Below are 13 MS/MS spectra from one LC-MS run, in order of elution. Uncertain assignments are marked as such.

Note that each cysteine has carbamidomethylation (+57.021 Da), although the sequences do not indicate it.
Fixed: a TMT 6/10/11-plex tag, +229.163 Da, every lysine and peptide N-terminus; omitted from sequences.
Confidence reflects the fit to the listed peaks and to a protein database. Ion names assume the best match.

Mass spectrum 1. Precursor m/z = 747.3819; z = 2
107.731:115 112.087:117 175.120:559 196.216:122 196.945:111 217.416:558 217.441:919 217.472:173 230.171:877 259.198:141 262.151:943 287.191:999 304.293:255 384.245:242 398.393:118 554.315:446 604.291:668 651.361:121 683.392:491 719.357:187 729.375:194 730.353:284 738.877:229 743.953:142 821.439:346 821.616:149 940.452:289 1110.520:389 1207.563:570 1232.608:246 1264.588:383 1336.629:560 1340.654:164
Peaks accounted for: imm R-NH3 at 112.087, y(1) at 175.120, intact tag at 230.171, a(1) at 259.198, y(2) at 262.151, b(1) at 287.191, b(2) at 384.245, b(4) at 554.315, y(12)++ at 604.291, b(5) at 651.361, y(7) at 730.353, precursor-NH3++ at 738.877, b(7) at 821.439, y(9) at 940.452, y(11) at 1110.520, y(12) at 1207.563, b(11) at 1232.608
Match: GPP(+15.99)GPP(+15.99)GPQGESR [moderate, 70%] or something unlisted [very low, 30%]

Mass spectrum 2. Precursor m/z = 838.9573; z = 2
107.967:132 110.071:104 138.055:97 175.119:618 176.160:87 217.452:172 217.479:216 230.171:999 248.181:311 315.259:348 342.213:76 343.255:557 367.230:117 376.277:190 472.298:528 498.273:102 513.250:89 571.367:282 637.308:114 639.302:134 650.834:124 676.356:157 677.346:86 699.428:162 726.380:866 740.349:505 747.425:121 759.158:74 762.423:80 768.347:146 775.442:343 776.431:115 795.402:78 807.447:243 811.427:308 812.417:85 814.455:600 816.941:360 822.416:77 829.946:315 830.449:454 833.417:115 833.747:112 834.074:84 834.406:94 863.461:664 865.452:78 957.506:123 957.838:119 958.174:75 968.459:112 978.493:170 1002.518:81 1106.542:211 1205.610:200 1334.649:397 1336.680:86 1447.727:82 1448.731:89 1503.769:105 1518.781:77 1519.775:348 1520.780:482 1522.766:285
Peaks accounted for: y(1) at 175.119, intact tag at 230.171, a(1) at 315.259, y(3)-NH3 at 342.213, b(1) at 343.255, b(2) at 472.298, b(3) at 571.367, b(4) at 699.428, y(8) at 762.423, b(5) at 814.455, precursor-H2O++ at 829.946, precursor-NH3++ at 830.449, y(9) at 863.461, y(10) at 978.493, b(7) at 1002.518, y(11) at 1106.542, y(12) at 1205.610, y(13) at 1334.649
Match: IEVQDTSGGTTALR [very high, 99%]
Mods: only the fixed ones | Protein: DNA damage-binding protein 1 (Ddb1, Q9ESW0) | Position in protein: 740-753 | Organism: Rattus norvegicus | Residues the ladder does not order: G8-L13

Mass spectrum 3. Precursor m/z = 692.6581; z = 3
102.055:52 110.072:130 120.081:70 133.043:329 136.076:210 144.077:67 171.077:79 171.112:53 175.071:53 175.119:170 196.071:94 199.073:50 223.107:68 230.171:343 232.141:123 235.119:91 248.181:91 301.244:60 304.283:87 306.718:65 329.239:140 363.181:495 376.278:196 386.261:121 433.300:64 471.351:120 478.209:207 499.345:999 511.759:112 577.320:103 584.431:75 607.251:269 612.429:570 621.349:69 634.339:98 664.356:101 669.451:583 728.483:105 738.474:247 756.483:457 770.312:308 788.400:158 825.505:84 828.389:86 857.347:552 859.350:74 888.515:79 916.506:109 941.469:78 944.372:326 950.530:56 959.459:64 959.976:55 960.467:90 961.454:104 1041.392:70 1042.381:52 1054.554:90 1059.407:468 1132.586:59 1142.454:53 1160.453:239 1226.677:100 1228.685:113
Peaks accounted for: imm E at 102.055, imm C(cam) at 133.043, imm Y at 136.076, int GL at 171.112, int SS at 175.071, y(1) at 175.119, intact tag at 230.171, y(2) at 232.141, a(1) at 301.244, b(1) at 329.239, y(3) at 363.181, b(2) at 386.261, a(3) at 471.351, y(4) at 478.209, b(3) at 499.345, a(4) at 584.431, y(5) at 607.251, b(4) at 612.429, b(5) at 669.451, a(6) at 728.483, b(6)-H2O at 738.474, b(6) at 756.483, y(6) at 770.312, y(7) at 857.347, a(7) at 888.515, b(7) at 916.506, y(8) at 944.372, y(9)-H2O at 1041.392, y(9)-NH3 at 1042.381, y(9) at 1059.407, b(9) at 1132.586, y(10)-H2O at 1142.454, y(10) at 1160.453
Match: VGLIGSCTN(+0.98)SSYEDMGR [very high, 99%]
Mods: deamidation on N9 | Protein: Aconitate hydratase, mitochondrial (Aco2, Q9ER34) | Position in protein: 379-395 | Organism: Rattus norvegicus | Residues the ladder does not order: none

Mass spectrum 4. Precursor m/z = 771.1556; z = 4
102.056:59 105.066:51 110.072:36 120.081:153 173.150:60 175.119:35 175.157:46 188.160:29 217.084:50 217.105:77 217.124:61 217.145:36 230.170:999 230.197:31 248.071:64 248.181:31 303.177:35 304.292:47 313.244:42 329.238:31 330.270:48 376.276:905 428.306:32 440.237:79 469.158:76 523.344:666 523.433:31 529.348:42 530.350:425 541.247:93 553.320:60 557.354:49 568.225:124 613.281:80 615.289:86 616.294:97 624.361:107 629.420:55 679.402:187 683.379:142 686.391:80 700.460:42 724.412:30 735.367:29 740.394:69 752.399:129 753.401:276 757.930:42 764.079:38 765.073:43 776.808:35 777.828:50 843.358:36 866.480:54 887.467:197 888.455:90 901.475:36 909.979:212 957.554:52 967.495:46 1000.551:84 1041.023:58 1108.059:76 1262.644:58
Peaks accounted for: imm E at 102.056, imm H at 110.072, imm F at 120.081, y(1) at 175.119, intact tag at 230.170, y(2) at 303.177, b(1) at 329.238, b(2) at 428.306, y(3) at 440.237, y(4) at 553.320, b(3) at 557.354, y(5) at 624.361, b(4) at 686.391, y(6) at 753.401, y(7) at 866.480, b(6) at 887.467, y(16)++ at 909.979, y(17)++ at 967.495, b(7) at 1000.551, y(18)++ at 1041.023, b(18)++ at 1108.059, b(9) at 1262.644
Match: VVEESNLFDPERPSLGSELEALHQR with an M+1 precursor [very high, 99%]
Mods: only the fixed ones | Protein: ATP-binding cassette sub-family A member 2 (Abca2, Q9ESR9) | Position in protein: 102-126 | Organism: Rattus norvegicus | Residues the ladder does not order: S5-N6, P10-E18

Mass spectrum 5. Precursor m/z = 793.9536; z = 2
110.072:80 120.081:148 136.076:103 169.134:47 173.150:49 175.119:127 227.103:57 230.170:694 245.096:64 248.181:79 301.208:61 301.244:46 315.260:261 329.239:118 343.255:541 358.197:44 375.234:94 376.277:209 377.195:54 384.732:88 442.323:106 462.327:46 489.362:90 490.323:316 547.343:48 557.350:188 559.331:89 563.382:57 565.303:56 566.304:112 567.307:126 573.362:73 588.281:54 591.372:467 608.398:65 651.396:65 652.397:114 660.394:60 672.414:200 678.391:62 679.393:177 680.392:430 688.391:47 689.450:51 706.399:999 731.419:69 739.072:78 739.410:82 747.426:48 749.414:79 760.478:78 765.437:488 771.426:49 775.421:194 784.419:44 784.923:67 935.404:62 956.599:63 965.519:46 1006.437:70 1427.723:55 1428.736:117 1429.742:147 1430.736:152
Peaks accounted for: no assignments
Match: none found

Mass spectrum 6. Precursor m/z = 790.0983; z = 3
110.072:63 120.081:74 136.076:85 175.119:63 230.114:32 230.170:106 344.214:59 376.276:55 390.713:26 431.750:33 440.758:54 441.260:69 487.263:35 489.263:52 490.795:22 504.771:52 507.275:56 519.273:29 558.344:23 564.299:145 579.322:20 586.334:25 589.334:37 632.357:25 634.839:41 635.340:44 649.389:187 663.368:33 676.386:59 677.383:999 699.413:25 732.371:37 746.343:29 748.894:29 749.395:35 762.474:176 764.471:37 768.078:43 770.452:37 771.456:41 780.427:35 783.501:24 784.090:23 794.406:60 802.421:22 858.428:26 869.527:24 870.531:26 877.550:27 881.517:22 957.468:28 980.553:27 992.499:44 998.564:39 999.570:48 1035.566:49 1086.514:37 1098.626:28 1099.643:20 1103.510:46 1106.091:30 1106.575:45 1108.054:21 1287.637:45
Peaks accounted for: imm H at 110.072, imm F at 120.081, imm Y at 136.076, y(1) at 175.119, intact tag at 230.170, b(3)++ at 431.750, b(4)++ at 489.263, y(9)++ at 558.344, y(6) at 764.471, precursor-H2O+++ at 784.090, b(9)-NH3++ at 794.406, y(13)-H2O++ at 802.421, y(7) at 877.550, y(9)-NH3 at 1098.626, b(5) at 1106.575
Match: CKDDEFTHLYTLIVR [moderate, 75%] or something unlisted [very low, 25%]

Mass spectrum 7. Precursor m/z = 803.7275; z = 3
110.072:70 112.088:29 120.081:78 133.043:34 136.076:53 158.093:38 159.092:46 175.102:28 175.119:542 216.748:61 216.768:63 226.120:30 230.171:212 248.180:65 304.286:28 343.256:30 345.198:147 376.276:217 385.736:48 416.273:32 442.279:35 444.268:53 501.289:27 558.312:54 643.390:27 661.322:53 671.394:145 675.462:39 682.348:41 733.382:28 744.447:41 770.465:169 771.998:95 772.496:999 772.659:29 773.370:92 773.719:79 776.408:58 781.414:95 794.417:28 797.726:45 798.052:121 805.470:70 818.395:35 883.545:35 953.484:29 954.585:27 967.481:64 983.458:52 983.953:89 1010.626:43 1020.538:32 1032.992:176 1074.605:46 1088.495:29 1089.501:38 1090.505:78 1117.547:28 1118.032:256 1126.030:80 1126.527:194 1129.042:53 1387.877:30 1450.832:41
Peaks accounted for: imm R-NH3 at 112.088, imm C(cam) at 133.043, y(1)-NH3 at 158.093, imm W at 159.092, y(1) at 175.119, intact tag at 230.171, b(1) at 345.198, a(2) at 416.273, b(2) at 444.268, b(3) at 501.289, b(4) at 558.312, b(5) at 671.394, b(6) at 770.465, precursor-H2O+++ at 797.726, precursor-NH3+++ at 798.052, b(7) at 883.545, b(8) at 954.585, y(18)++ at 983.458, y(18)++ M+1 at 983.953, y(19)++ at 1032.992
Match: DVGGIVLANACGPCIGQWDR + a sodium ion in place of a proton (+21.982 Da) (site open) [low, 40%] or something unlisted [low, 60%]

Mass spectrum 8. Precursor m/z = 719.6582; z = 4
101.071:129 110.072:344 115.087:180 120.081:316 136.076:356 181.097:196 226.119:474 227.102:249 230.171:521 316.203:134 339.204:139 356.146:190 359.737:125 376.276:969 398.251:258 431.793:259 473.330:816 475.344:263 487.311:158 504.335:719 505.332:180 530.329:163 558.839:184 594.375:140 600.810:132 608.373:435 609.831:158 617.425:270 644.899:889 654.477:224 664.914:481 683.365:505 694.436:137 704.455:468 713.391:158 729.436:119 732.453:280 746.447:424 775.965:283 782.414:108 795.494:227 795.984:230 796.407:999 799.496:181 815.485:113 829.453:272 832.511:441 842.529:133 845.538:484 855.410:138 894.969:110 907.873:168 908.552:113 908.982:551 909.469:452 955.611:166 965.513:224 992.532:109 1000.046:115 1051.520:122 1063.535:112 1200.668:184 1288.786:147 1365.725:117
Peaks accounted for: imm Q at 101.071, imm F at 120.081, intact tag at 230.171, int PQL at 339.204, y(1) at 376.276, y(2)-NH3 at 487.311, y(2) at 504.335, b(9)++ at 609.831, y(3) at 617.425, b(10)++ at 683.365, y(4) at 704.455, y(11)-H2O++ at 746.447, b(12)++ at 796.407, y(5)-NH3 at 815.485, y(5) at 832.511, b(15)++ at 965.513, b(10) at 1365.725
Match: LDRDISTSTFPEPQLLQSIQK with an M+1 precursor [very high, 99%]
Mods: only the fixed ones | Residues the ladder does not order: L1-T9, P11-E12, P13-L15

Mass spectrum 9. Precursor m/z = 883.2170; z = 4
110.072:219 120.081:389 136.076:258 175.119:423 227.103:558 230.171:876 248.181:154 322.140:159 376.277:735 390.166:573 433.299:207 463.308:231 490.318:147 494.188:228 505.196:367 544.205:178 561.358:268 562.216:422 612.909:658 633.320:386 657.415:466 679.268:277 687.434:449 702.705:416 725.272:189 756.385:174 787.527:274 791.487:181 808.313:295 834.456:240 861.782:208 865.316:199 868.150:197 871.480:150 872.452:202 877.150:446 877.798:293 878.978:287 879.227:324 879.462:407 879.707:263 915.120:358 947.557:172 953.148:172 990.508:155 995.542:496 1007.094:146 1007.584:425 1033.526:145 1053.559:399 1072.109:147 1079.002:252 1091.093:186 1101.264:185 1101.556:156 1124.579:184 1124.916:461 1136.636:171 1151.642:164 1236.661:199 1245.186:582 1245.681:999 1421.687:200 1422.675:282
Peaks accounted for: imm H at 110.072, imm F at 120.081, intact tag at 230.171, y(1) at 376.277, y(2) at 433.299, b(2) at 490.318, y(3) at 561.358, y(4)-NH3 at 657.415, y(8)++ at 687.434, y(14)+++ at 702.705, y(5) at 787.527, b(5) at 834.456, y(18)+++ at 861.782, b(19)+++ at 915.120, b(6) at 947.557, b(21)+++ at 990.508, y(14)++ at 1053.559, b(16)++ at 1079.002, y(15)-H2O++ at 1124.579, b(8) at 1151.642
Match: FIQESIFGLCPHMTEDNKDLIQGK with a sodium ion in place of a proton (+21.982 Da) (unlocalised) [low, 40%] or something unlisted [low, 60%]

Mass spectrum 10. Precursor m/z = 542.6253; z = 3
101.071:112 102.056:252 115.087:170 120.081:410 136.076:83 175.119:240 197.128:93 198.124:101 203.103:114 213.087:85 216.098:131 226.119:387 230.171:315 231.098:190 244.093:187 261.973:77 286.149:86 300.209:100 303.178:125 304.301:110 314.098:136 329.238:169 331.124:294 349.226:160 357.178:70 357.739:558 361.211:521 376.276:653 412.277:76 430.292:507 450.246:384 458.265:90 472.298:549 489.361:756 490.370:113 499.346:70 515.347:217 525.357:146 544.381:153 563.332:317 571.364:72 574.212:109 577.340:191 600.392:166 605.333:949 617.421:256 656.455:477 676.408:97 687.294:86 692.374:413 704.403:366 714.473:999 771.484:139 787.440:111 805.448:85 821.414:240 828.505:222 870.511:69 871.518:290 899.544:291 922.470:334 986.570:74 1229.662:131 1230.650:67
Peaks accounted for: imm Q at 101.071, imm E at 102.056, imm F at 120.081, y(1) at 175.119, intact tag at 230.171, y(2)-NH3 at 286.149, y(2) at 303.178, b(1) at 361.211, y(3) at 450.246, b(2) at 458.265, y(4) at 563.332, a(3) at 577.340, b(3) at 605.333, a(4) at 676.408, y(5) at 692.374, b(4) at 704.403, b(5)-H2O at 787.440, b(5) at 805.448, y(6) at 821.414, y(7) at 922.470
Match: MPFVTEELFQR [very high, 99%]
Mods: only the fixed ones | Residues the ladder does not order: none

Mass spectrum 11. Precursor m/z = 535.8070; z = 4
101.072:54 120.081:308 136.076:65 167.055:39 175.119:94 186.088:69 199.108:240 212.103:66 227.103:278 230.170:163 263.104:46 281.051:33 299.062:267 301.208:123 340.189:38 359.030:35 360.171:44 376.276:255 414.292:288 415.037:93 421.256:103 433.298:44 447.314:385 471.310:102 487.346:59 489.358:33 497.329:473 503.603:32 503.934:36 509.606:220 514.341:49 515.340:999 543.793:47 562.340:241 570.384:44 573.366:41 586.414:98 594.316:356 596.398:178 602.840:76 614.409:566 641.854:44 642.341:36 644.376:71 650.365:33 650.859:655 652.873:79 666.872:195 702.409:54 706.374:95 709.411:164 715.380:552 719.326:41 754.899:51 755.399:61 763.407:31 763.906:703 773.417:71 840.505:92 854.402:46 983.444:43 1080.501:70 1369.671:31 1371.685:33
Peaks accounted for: no assignments
Match: not identified

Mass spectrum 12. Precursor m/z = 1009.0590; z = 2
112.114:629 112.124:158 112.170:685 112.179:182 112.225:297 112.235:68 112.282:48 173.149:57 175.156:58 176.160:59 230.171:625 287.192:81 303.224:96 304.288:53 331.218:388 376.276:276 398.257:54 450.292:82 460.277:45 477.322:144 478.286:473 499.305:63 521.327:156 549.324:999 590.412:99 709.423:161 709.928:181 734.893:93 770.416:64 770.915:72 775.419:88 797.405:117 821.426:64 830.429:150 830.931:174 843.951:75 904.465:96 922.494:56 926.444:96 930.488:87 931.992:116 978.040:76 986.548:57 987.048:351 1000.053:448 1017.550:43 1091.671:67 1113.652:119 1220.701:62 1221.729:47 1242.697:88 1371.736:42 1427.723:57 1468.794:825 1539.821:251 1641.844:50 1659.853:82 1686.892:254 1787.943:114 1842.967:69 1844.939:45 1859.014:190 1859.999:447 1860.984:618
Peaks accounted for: intact tag at 230.171, a(1) at 303.224, b(1) at 331.218, y(1) at 376.276, a(2) at 450.292, b(2)-H2O at 460.277, y(2) at 477.322, b(2) at 478.286, a(3) at 521.327, b(3) at 549.324, y(3) at 590.412, y(11)++ at 734.893, y(12)++ at 770.416, y(12)++ M+1 at 770.915, b(5) at 797.405, y(13)++ at 843.951, b(6) at 926.444, precursor-H2O++ at 1000.053, y(8) at 1091.671, y(9) at 1220.701, y(10) at 1371.736, b(11) at 1427.723, y(11) at 1468.794, y(12) at 1539.821, b(13) at 1641.844, y(13) at 1686.892
Match: TFAPEEISAMVLTK and a sodium ion in place of a proton (+21.982 Da), position not fixed by the fragments [high, 90%]
Protein: Endoplasmic reticulum chaperone BiP (Hspa5, P06761) | Position in protein: 139-152 | Organism: Rattus norvegicus

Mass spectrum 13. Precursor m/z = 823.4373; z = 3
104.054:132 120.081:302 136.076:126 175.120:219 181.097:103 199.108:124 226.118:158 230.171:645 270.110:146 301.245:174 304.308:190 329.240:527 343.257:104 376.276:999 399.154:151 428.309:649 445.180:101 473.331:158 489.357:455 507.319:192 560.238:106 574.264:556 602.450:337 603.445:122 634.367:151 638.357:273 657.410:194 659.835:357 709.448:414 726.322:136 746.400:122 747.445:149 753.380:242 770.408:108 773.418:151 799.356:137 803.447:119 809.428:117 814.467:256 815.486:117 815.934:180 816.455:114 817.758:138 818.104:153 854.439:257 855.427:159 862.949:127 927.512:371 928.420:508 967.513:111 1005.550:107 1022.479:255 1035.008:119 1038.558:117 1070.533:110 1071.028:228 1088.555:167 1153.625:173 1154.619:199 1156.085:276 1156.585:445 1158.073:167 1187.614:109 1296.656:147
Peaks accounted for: imm M at 104.054, intact tag at 230.171, a(1) at 301.245, b(1) at 329.240, y(1) at 376.276, b(2) at 428.309, y(2) at 507.319, y(3) at 638.357, b(5) at 709.448, y(4) at 753.380, y(5) at 854.439, y(6) at 967.513, y(9) at 1296.656
Match: VVPPSPM(+15.99)TDPTMLTDMMK with an M+3 precursor [low, 45%] or VVPPSPMTDPTM(+15.99)LTDMMK with an M+3 precursor [very low, 35%] or VVPPSP(+15.99)MTDPTMLTDMMK with an M+3 precursor [very low, 5%] or something unlisted [very low, 15%]
Protein: ER membrane protein complex subunit 3 (Emc3, Q5U2V8) | Position in protein: 95-112 | Organism: Rattus norvegicus

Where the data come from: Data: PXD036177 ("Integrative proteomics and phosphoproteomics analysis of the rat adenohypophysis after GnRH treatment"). The sample was prepared from Rattus norvegicus. Experimental condition: material: adenohypophysis; multiplexed conditions: negative control and GnRH (gonadorelin) treated. The enzyme used for digestion was trypsin. Fragment spectra were generated by HCD and measured on Q Exactive HF.